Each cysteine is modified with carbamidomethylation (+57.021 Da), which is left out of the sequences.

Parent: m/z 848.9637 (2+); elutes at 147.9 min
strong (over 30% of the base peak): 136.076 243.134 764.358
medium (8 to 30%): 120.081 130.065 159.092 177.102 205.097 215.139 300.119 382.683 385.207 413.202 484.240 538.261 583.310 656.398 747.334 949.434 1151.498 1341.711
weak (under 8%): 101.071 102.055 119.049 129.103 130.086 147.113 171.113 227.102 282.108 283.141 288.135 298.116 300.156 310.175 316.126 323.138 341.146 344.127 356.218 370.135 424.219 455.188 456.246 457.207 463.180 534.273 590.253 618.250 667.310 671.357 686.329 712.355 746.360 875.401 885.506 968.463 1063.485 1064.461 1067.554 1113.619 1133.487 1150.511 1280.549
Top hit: IEIPMDLTQPPTITK (confidence 80%) or something else (confidence 20%)
Assignments:
- 243.13: b2
- 656.40: y6
- 215.14: a2
- 1341.71: y12
- 147.11: y1
- 102.06: imm E
- 129.10: y1-H2O
- 671.36: y12++
- 1113.62: y10
- 130.09: y1-NH3
- 356.22: b3
- 101.07: imm Q
- 885.51: y8

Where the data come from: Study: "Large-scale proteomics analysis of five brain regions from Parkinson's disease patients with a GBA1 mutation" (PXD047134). The sample comes from Homo sapiens. The peptides result from digestion with trypsin. Measured on Q Exactive HF (HCD).